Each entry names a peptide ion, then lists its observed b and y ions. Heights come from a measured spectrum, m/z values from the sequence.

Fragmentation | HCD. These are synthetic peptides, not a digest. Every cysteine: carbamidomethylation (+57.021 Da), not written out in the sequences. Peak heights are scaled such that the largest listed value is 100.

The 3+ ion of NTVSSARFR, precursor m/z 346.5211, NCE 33
175.119: 21% = y1+ | 216.098: 2% = b2+ | 275.166: 5% = y4++ | 318.682: 21% = y5++ | 322.187: 9% = y2+ | 362.198: 100% = y6++ |
411.733: 26% = y7++ | 462.257: 10% = y8++ | 636.358: 2% = y5+ | 723.390: 6% = y6+

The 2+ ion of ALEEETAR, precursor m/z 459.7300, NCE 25
175.119: 5% = y1+ | 185.128: 48% = b2+ | 246.156: 7% = y2+ | 314.171: 8% = b3+ | 347.204: 12% = y3+ | 367.669: 8% = y6++ |
424.211: 10% = y7++ | 443.214: 3% = b4+ | 476.246: 20% = y4+ | 605.289: 43% = y5+ | 734.332: 100% = y6+ | 847.416: 1% = y7+

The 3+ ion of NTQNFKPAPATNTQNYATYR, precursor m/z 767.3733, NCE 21
175.119: 17% = y1+ | 216.098: 44% = b2+ | 338.182: 22% = y2+ | 344.156: 17% = b3+ | 439.230: 33% = y3+ | 458.199: 22% = b4+ |
499.756: 11% = b9++ | 508.743: 28% = y8++ | 510.267: 56% = y4+ | 535.275: 22% = b10++ | 565.765: 22% = y9++ | 585.799: 28% = b11++ |
605.268: 44% = b5+ | 616.289: 33% = y10++ | 642.820: 22% = b12++ | 673.330: 44% = y5+ | 693.344: 61% = b13++ | 700.334: 78% = y12++ |
733.363: 11% = b6+ | 757.373: 28% = b14++ | 784.379: 28% = y14++ | 787.373: 100% = y6+ | 814.395: 22% = b15++ | 848.426: 28% = y15++ |
895.926: 22% = b16++ | 901.453: 44% = b8+ | 915.432: 72% = y7+ | 921.960: 17% = y16++ | 931.445: 6% = b17++ | 978.982: 44% = y17++ |
1016.480: 44% = y8+ | 1043.011: 44% = y18++ | 1069.542: 22% = b10+ | 1130.522: 33% = y9+ | 1170.590: 22% = b11+ | 1231.570: 11% = y10+ |
1284.633: 17% = b12+

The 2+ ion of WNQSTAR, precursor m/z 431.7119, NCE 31
175.119: 32% = y1+ | 246.156: 12% = y2+ | 281.651: 3% = y5++ | 301.130: 12% = b2+ | 347.204: 21% = y3+ | 434.236: 62% = y4+ |
562.294: 68% = y5+ | 676.337: 100% = y6+